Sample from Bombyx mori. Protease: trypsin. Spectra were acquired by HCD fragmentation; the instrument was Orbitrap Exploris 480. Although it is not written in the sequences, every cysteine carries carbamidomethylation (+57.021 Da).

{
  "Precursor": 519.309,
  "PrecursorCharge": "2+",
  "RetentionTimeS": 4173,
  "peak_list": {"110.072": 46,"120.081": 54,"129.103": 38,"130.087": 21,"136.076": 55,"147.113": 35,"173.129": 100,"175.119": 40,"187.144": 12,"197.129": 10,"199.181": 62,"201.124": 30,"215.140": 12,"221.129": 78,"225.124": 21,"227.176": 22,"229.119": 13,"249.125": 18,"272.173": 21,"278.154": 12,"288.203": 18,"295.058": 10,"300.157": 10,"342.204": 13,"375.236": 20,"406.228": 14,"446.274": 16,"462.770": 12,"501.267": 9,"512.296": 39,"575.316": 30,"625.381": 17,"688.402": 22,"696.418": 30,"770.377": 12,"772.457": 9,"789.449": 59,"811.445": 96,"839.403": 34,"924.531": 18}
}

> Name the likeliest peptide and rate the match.
LLDALHSLR
Confidence: secure, 99%
Also possible: none in contention

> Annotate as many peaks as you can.
110.072 is H immonium, 175.119 is y_1, 199.181 is a_2, 227.176 is b_2, 288.203 is y_2, 300.157 is int. LDA, 342.204 is b_3, 375.236 is y_3, 406.228 is y_7²⁺, 462.770 is y_8²⁺, 512.296 is y_4, 625.381 is y_5, 696.418 is y_6, 811.445 is y_7, 924.531 is y_8
Probably co-isolated: TFTLEATVR [z=2] - 249.125 is b_2, 446.274 is y_4, 575.316 is y_5, 688.402 is y_6, 789.449 is y_7